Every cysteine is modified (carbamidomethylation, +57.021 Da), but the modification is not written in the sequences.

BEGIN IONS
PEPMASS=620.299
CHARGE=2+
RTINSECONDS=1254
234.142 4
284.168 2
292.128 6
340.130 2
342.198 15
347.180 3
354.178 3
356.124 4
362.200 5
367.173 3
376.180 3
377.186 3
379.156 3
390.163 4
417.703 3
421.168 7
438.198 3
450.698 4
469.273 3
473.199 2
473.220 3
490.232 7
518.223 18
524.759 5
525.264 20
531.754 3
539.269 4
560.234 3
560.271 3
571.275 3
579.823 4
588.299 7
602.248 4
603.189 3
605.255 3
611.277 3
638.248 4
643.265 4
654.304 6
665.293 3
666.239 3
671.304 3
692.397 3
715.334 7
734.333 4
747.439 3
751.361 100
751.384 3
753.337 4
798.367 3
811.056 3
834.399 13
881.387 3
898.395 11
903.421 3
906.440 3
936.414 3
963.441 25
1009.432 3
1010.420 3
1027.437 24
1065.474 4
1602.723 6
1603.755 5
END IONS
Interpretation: LVEM(ox)PEYQSK
P(correct): 80%
Lower-ranked matches: IVEM(ox)PEYQSK - 20%
I/L variants: identical fragment masses.
Neutral mass: 1238.583 Da
Peak assignments (best match): 234.142: y2; 292.128: int. YQ; 342.198: b3; 362.200: y3; 367.173: y6-H2O++; 376.180: y6++; 379.156: int. YQS; 390.163: int. PEY; 421.168: int. EYQ; 473.199: int. VEM(ox)P; 518.223: int. PEYQ; 525.264: y4; 588.299: parent-CH4SO++; 605.255: int. PEYQS; 654.304: y5; 715.334: b6; 734.333: y6-NH3; 751.361: y6; 834.399: y7-CH4SO; 881.387: y7-NH3; 898.395: y7; 963.441: y8-CH4SO; 1009.432: y8-H2O; 1010.420: y8-NH3; 1027.437: y8

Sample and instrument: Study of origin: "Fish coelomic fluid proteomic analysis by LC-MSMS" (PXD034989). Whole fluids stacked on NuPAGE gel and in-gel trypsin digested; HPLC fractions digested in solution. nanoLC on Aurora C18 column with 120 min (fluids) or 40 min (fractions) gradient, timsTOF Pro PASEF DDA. Protein cleavage by trypsin. Acquisition instrument: timsTOF Pro.